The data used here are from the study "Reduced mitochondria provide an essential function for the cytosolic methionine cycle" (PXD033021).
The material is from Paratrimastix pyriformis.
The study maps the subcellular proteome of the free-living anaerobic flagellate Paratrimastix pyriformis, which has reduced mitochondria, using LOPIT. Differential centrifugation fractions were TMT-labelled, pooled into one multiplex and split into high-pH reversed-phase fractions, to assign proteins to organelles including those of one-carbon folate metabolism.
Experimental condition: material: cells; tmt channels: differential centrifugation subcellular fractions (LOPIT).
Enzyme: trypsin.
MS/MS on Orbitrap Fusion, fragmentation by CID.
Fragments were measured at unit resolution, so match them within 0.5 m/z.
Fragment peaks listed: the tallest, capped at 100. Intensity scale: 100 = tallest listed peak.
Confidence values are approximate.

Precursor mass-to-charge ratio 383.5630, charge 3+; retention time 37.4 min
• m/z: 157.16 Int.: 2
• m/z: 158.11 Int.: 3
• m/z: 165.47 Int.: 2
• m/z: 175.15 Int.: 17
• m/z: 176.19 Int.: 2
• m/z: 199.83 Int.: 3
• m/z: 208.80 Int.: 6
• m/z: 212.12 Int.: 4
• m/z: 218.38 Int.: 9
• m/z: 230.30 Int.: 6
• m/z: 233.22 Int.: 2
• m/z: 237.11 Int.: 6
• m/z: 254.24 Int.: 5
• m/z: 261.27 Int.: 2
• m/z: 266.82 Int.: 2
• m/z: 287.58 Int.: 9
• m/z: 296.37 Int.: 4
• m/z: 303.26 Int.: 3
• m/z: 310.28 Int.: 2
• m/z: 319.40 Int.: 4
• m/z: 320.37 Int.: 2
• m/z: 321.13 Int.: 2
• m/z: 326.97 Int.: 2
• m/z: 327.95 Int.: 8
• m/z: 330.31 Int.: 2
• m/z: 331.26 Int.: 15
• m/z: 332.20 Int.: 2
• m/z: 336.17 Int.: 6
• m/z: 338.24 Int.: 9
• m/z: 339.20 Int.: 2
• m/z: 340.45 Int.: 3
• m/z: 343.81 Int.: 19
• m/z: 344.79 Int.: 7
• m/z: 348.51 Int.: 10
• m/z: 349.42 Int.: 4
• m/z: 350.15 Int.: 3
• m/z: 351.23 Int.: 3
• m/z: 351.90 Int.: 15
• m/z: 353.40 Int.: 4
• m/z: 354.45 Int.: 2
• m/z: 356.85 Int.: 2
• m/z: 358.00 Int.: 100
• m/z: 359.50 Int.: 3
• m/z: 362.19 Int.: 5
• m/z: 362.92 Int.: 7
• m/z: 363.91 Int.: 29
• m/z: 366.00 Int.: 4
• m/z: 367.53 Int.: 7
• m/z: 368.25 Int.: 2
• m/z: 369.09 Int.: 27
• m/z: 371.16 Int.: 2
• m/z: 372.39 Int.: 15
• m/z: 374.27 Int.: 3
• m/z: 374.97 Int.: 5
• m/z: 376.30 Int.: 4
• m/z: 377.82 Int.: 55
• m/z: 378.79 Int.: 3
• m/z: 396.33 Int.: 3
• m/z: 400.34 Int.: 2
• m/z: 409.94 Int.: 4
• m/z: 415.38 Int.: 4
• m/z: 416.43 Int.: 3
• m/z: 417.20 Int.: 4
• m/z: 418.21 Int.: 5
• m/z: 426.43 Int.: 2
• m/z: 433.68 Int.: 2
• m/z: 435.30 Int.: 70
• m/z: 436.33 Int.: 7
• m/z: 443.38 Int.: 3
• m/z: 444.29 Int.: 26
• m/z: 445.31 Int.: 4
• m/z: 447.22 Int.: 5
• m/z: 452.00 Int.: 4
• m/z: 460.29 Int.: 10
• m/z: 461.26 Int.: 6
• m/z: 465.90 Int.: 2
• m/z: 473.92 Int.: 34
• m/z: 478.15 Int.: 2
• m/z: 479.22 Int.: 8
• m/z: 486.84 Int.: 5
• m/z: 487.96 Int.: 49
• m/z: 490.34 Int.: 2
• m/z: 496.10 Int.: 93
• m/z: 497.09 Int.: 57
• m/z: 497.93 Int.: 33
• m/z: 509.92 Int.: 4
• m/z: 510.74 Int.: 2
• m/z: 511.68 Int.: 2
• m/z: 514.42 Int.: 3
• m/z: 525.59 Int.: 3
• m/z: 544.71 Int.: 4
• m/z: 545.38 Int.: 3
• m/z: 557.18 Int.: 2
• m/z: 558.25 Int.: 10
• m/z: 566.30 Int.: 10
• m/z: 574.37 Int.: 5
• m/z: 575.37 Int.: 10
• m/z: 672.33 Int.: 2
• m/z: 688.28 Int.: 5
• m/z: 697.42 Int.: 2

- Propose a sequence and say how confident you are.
  [+229.1629]-TINRPYR
Assignment confidence: 99%
Alternative assignments: n/a

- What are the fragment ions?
  y1 (175.15) | y3^2 (218.38) | a1 (303.26) | b1 (331.26) | y2 (338.24) | b4^2 (358.00) | precursor-H2O^3 (377.82) | y3 (435.30) | y3 M+1 (436.33) | b2 (444.29) | b2 M+1 (445.31) | b6^2 (487.96) | b3 (558.25)

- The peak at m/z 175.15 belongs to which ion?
  Ion y1 is the peak at m/z 175.15: the last residue (R), charge 1+.

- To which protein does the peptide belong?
  CUB domain-containing protein (PAPYR_7795, A0ABQ8UC56), residues 912 to 918 (not unique: other genes encoding it, 1).